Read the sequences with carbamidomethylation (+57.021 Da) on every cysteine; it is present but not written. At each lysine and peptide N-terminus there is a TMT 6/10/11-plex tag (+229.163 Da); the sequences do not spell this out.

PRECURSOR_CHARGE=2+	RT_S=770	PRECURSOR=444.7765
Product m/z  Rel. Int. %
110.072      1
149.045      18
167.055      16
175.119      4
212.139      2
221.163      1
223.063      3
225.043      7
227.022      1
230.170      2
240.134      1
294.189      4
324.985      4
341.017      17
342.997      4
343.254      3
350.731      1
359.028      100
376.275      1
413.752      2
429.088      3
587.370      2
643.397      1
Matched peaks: {"175.12": "y1", "643.40": "b5", "230.17": "cleaved tag"}
Rank 1: SALAAAR
Estimated confidence: 55%
Alternative assignments: other (45%)
Neutral mass: 887.538 Da

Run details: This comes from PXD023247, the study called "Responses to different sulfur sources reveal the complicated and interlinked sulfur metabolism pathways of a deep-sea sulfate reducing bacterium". The sample originates from Oceanidesulfovibrio marinus. Sample details: run type: fraction series; strain: CS1; material: cells. enzyme=trypsin. The fragmentation method was HCD, and the measurements were made on Q Exactive Plus.